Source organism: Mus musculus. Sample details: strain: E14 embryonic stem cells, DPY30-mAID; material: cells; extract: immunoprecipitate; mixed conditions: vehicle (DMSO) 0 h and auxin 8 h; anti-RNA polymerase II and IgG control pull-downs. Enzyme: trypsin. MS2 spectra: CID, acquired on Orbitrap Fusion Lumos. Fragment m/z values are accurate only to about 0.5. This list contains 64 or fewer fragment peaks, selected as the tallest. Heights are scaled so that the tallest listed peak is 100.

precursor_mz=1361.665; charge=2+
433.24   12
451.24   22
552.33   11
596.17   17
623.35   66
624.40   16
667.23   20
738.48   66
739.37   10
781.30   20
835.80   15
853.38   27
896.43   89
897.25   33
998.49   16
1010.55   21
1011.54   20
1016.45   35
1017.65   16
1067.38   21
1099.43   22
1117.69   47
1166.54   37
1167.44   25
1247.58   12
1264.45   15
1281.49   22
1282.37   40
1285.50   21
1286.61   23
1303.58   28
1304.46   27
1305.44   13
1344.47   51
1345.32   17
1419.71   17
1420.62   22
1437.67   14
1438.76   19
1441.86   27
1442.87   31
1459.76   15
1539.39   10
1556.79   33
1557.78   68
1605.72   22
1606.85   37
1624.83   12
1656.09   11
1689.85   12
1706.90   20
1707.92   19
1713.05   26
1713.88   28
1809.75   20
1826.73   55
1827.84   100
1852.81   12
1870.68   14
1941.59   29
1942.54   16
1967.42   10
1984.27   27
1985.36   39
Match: (+304.21)-QYANDNGVD(-18.01)GVWTYDDATK(+304.21) (confidence 0.75); else (+304.21)-QYANDNGVDGVWT(-18.01)YDDATK(+304.21) (confidence 0.05)
The doubt is over which residue is modified.
Fragment ions (top candidate):
m/z 433.24: b1
m/z 451.24: y1
m/z 552.33: y2
m/z 596.17: b2
m/z 623.35: y3
m/z 624.40: y3 isotope
m/z 667.23: b3
m/z 738.48: y4
m/z 739.37: y4 isotope
m/z 781.30: b4
m/z 853.38: y5
m/z 896.43: b5
m/z 897.25: b5 isotope
m/z 998.49: y6-H2O
m/z 1010.55: b6
m/z 1016.45: y6
m/z 1067.38: b7
m/z 1099.43: y7-H2O
m/z 1117.69: y7
m/z 1166.54: b8
m/z 1167.44: b8 isotope
m/z 1286.61: y8-NH3
m/z 1303.58: y8
m/z 1304.46: y8 isotope
m/z 1419.71: b11
m/z 1459.76: y10
m/z 1556.79: y11
m/z 1605.72: b12
m/z 1689.85: b13-NH3
m/z 1706.90: b13
m/z 1707.92: b13 isotope
m/z 1713.05: y13
m/z 1713.88: y13 isotope
m/z 1809.75: y14-NH3
m/z 1826.73: y14
m/z 1852.81: b14-NH3